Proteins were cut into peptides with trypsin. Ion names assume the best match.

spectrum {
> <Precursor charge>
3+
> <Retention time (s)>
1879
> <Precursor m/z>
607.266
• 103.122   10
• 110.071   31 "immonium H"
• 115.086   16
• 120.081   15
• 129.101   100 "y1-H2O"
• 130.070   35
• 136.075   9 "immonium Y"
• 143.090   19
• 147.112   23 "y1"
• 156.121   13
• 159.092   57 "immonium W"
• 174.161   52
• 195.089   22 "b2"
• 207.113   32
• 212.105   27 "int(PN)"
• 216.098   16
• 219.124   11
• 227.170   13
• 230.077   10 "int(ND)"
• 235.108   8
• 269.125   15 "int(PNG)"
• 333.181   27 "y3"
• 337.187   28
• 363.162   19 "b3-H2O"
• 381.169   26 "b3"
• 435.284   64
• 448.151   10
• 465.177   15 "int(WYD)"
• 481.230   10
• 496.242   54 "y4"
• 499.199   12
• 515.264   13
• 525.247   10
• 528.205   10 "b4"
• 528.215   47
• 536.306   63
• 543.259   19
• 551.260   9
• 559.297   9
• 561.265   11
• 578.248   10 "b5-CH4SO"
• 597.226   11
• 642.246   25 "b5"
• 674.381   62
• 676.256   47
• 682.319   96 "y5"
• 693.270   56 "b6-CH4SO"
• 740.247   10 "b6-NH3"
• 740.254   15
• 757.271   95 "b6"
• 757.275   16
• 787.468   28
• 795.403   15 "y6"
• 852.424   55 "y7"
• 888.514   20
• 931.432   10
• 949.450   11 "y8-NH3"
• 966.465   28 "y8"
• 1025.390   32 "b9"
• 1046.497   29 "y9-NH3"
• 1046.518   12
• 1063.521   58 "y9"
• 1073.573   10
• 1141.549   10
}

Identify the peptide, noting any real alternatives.
1) HGWM(ox)NDPNGLWYDAK | 0.99